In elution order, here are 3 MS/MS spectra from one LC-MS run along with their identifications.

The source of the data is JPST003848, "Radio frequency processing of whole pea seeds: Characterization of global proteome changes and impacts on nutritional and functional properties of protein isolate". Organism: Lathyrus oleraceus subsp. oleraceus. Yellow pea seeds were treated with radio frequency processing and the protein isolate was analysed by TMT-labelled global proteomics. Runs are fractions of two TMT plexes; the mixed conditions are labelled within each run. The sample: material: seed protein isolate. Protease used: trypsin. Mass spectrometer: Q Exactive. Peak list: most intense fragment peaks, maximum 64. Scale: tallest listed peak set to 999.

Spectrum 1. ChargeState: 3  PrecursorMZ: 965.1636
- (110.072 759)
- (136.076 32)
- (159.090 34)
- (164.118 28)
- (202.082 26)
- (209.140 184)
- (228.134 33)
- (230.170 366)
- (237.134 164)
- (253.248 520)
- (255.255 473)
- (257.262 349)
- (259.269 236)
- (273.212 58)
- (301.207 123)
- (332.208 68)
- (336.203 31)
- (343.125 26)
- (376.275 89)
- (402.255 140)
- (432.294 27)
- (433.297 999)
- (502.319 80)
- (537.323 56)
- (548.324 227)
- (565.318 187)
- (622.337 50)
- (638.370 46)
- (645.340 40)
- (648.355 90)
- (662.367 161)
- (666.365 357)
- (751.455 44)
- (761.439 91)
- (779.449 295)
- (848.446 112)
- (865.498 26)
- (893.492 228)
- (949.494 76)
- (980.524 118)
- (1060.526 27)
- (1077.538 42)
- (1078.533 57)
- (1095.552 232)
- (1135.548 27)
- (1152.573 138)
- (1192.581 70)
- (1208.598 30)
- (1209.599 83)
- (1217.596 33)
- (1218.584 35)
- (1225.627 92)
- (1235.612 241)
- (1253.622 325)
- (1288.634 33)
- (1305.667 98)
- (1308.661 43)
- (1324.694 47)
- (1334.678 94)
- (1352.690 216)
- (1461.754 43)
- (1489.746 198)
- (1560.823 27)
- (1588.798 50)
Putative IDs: {"[TMT6plex]-ATYTLNSDGTVHVLNETWNN[Deamidated]GK[TMT6plex]": "secure, 99%"}
Error: +1.0 ppm
Cleavages seen: 21 of 21
Precursor neutral mass: 2892.469 Da
Fragment matches:
ion	m/z
imm(H)	110.072
imm(Y)	136.076
imm(W)	159.090
int NS	202.082
int VH-CO	209.140
int LN	228.134
tag ion	230.170
int VH	237.134
a1	273.212
b1	301.207
int VHV	336.203
y1	376.275
b2	402.255
y2	433.297
a3	537.323
y3	548.324
b3	565.318
a4	638.370
y4-NH3	645.340
b4-H2O	648.355
y4	662.367
b4	666.365
a5	751.455
b5-H2O	761.439
b5	779.449
y5	848.446
a6	865.498
b6	893.492
y6	949.494
b7	980.524
y7-H2O	1060.526
b8-H2O	1077.538
y7	1078.533
b8	1095.552
b9-NH3	1135.548
b9	1152.573
y8	1192.581
a10	1225.627
b10-H2O	1235.612
b10	1253.622
y9-NH3	1288.634
y9	1305.667
a11	1324.694
b11-H2O	1334.678
b11	1352.690
a12	1461.754
b12	1489.746

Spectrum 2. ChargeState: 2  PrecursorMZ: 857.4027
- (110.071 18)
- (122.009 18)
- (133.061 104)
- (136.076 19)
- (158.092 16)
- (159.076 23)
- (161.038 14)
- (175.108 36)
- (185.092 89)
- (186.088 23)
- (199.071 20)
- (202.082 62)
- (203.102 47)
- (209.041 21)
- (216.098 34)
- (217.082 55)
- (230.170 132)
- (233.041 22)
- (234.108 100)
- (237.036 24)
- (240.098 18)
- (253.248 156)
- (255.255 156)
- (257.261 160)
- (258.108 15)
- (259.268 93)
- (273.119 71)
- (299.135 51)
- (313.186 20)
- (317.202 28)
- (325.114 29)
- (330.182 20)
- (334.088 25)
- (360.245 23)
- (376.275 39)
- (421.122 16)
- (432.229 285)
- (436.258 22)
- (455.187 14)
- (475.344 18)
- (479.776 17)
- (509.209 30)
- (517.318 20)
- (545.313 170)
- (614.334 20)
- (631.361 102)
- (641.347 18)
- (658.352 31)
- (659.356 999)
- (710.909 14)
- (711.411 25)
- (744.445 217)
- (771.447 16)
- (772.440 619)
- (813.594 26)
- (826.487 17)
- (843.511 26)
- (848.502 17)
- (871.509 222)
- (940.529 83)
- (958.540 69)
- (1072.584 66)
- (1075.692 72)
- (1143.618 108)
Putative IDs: {"[+229.1629]-SDLNIVSNASC[+45.9877]TTN": "probable, 90%"}
Precursor neutral mass: 1712.791 Da
Fragment matches:
ion	m/z
y1	133.061
int NA-CO	158.092
int AS	159.076
int TT-CO	175.108
int TT-H2O	185.092
int NA	186.088
int SN	202.082
int TT	203.102
int SC[+45.9877]-CO	209.041
y2-H2O	216.098
y2-NH3	217.082
tag ion	230.170
y2	234.108
int SC[+45.9877]	237.036
int SNA	273.119
b1	317.202
b2	432.229
a3	517.318
b3	545.313
a4	631.361
b4-H2O	641.347
b4	659.356
a5	744.445
b5	772.440
a6	843.511
b6	871.509
b7-H2O	940.529
b7	958.540
b8	1072.584
b9	1143.618

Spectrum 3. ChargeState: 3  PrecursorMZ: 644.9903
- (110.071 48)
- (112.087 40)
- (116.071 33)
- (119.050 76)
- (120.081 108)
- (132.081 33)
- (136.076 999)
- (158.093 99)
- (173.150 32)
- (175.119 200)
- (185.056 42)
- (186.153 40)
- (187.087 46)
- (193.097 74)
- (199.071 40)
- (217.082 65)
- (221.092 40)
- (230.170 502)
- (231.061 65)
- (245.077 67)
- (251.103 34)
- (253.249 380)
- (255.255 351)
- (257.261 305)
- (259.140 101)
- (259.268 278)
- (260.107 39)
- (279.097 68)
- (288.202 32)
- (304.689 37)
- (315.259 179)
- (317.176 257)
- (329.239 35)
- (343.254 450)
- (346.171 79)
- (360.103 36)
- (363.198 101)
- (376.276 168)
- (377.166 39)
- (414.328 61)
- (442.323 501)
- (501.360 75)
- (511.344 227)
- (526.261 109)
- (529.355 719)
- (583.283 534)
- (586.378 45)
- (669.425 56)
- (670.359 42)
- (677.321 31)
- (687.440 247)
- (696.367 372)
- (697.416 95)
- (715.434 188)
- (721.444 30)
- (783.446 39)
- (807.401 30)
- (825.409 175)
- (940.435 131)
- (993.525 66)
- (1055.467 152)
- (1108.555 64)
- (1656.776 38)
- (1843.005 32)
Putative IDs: {"[TMT6plex]-LVSWYDN[Deamidated]ELGYSTR": "secure, 99%"}
Error: +1.2 ppm
Cleavages seen: 12 of 13
Precursor neutral mass: 1931.949 Da
Fragment matches:
ion	m/z
imm(R-NH3)	112.087
imm(Y)	136.076
y1-NH3	158.093
y1	175.119
int GY-CO	193.097
int N[Deamidated]E-CO	217.082
int GY	221.092
tag ion	230.170
int DN[Deamidated]	231.061
int N[Deamidated]E	245.077
int YS	251.103
y2-NH3	259.140
int YD	279.097
a1	315.259
b1	343.254
y3-NH3	346.171
int DN[Deamidated]E	360.103
y3	363.198
a2	414.328
b2	442.323
a3	501.360
b3-H2O	511.344
y4	526.261
b3	529.355
y5	583.283
a4	687.440
y6	696.367
b4	715.434
y7-H2O	807.401
y7	825.409
y8	940.435
b6	993.525
y9	1055.467
b7	1108.555